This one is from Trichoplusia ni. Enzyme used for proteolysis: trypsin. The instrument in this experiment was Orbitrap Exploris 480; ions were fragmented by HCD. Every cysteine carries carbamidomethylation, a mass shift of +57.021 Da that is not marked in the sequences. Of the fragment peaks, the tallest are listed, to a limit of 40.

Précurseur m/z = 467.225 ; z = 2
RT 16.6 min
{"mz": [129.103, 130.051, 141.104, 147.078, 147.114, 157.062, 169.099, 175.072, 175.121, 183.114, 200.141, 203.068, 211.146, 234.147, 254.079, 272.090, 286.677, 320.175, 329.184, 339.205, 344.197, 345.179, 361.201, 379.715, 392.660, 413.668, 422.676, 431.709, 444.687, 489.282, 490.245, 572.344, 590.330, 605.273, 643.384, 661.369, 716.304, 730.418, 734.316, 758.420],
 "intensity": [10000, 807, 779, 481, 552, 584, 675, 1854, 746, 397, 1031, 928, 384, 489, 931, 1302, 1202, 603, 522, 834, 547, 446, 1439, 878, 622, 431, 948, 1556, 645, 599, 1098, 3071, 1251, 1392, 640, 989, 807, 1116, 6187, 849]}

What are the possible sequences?
AKEDEWR
ID confidence: 99%

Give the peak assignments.
y1 +R 175.121 | y2 +W 361.201 | y3 +E 490.245 | y4 +D 605.273 | y5 +E 734.316 | y6++ +K 431.709 | b2 +AK 200.141 | b3 +E 329.184 | y5-H2O 716.304 | b2-NH3 183.114

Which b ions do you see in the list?
b2 and b3.

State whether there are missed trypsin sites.
1 missed: after K2.